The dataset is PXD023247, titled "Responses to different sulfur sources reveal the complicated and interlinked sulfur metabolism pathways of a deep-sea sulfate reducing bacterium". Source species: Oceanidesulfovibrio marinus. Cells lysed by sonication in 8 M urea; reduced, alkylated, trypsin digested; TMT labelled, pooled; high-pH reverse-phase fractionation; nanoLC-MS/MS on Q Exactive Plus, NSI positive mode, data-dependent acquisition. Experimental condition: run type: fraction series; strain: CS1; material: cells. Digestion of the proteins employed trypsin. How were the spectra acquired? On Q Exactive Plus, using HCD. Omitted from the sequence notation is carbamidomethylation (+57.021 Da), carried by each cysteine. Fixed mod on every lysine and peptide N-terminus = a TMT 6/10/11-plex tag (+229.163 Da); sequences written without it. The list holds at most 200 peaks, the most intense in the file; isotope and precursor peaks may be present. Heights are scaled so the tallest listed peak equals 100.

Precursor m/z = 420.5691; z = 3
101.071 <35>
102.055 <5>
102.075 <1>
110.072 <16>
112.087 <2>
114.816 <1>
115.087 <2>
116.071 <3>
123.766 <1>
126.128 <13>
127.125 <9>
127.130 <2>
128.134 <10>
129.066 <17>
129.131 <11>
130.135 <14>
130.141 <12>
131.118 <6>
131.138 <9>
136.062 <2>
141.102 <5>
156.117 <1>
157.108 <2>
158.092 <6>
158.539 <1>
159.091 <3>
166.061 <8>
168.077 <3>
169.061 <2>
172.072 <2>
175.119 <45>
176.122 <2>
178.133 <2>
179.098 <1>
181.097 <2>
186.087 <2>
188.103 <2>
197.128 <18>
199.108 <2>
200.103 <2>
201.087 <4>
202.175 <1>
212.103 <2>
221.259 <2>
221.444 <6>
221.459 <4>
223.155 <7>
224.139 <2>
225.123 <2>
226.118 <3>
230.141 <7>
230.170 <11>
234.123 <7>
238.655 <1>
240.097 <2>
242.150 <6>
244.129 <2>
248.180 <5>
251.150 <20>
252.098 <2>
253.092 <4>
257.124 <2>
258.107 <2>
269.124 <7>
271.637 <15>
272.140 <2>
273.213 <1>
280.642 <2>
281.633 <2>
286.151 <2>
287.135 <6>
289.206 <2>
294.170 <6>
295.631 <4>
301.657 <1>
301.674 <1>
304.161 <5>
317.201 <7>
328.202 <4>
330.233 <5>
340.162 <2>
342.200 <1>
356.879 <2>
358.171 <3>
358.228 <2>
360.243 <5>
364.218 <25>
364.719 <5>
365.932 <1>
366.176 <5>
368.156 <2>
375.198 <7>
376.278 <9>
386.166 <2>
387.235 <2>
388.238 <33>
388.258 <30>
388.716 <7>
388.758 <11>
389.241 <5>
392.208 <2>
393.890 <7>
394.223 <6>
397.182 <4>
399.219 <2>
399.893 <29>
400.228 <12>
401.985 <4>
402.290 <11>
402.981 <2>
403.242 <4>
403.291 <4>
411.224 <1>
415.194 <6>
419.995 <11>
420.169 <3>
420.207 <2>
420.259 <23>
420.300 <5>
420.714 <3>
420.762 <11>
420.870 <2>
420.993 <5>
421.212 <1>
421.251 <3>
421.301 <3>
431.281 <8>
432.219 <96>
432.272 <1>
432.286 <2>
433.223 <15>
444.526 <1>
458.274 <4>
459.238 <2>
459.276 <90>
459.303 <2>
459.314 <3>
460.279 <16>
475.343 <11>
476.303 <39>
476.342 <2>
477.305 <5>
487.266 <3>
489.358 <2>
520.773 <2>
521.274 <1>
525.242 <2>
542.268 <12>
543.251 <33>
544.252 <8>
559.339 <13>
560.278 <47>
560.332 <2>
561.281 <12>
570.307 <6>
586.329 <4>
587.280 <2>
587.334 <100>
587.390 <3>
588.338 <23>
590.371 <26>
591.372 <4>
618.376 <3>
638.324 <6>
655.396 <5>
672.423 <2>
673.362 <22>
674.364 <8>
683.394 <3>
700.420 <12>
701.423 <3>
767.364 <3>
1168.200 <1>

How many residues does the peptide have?
10 residues.

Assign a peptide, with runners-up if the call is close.
SAAQLQGAER
Estimated confidence: 99%

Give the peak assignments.
587.334 b4 | 432.219 y4 | 459.276 b3 | 560.278 y5 | 175.119 y1 | 101.071 immonium Q | 388.238 b2 | 543.251 y5-NH3 | 588.338 b4 isotope | 673.362 y6 | 129.066 internal GA | 460.279 b3 isotope | 271.637 y5-H2O²⁺ | 433.223 y4 isotope | 130.135 reporter | 559.339 a4 | 126.128 reporter | 700.420 b5 | 542.268 y5-H2O | 561.281 y5 isotope | 130.141 reporter | 230.170 tag ion | 129.131 reporter | 128.134 reporter | 131.138 reporter | 127.125 reporter | 544.252 y5-NH3 isotope | 431.281 a3 | 674.364 y6 isotope | 375.198 y3 | 317.201 b1 | 415.194 y4-NH3 | 570.307 b4-NH3 | 242.150 internal QL | 158.092 y1-NH3 | 287.135 y2-NH3 | 102.055 immonium E | 304.161 y2 | 360.243 a2 | 201.087 internal AE | 683.394 b5-NH3 | 701.423 b5 isotope | 358.171 y3-NH3 | 386.166 internal QGAE | 112.087 immonium R-NH3 | 280.642 y5²⁺ | 176.122 y1 isotope | 392.208 y7-H2O²⁺ | 286.151 y2-H2O | 272.140 y5-H2O²⁺ isotope | 200.103 internal AQ | 240.097 internal GAE-H2O | 127.130 reporter | 289.206 a1 | 672.423 a5 | 157.108 y1-H2O | 186.087 internal QG | 432.286 a3 isotope | 258.107 internal GAE | 257.124 internal QGA | 188.103 y3²⁺ | 179.098 y3-H2O²⁺ | 102.075 immonium Q isotope

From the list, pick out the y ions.
y1, y2, y3, y4, y5 and y6.